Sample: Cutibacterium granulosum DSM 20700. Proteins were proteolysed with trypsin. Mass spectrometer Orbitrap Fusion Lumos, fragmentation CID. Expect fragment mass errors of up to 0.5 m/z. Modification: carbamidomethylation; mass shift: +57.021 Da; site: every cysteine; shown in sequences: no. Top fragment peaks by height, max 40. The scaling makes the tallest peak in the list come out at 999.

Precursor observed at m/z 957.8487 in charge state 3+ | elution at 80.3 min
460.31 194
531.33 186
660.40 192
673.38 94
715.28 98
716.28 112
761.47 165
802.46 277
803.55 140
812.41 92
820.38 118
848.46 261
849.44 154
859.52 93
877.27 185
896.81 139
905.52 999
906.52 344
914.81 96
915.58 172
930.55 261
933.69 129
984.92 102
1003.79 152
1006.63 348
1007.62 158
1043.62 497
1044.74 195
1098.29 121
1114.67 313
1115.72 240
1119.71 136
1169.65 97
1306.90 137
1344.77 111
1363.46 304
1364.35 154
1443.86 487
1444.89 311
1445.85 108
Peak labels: 905.52 [y9] | 1043.62 [b10] | 1443.86 [b14] | 1006.63 [y10] | 906.52 [y9 iso1] | 1114.67 [b11] | 1444.89 [b14 iso1] | 1363.46 [b27++] | 802.46 [b7] | 848.46 [y8] | 930.55 [b9] | 1115.72 [b11 iso1] | 1044.74 [b10 iso1] | 460.31 [y4] | 660.40 [y6] | 531.33 [y5] | 877.27 [b17++] | 761.47 [y7] | 1007.62 [y10 iso1] | 849.44 [y8 iso1] | 1003.79 [b20-H2O++] | 803.55 [b7 iso1] | 1306.90 [b26++] | 1119.71 [y11] | 933.69 [b18++] | 820.38 [b16++] | 1344.77 [b13] | 715.28 [y14++] | 673.38 [b6] | 859.52 [b8]
Leading candidate: FADLLLEGALADDVPVLLTGSTEAEAIK
Confidence in the match: near certain, 99%
Lower-ranked matches: none in contention
Modified residues: none | Chemical formula: C129H211N29O44 | Monoisotopic mass: 2870.5165 Da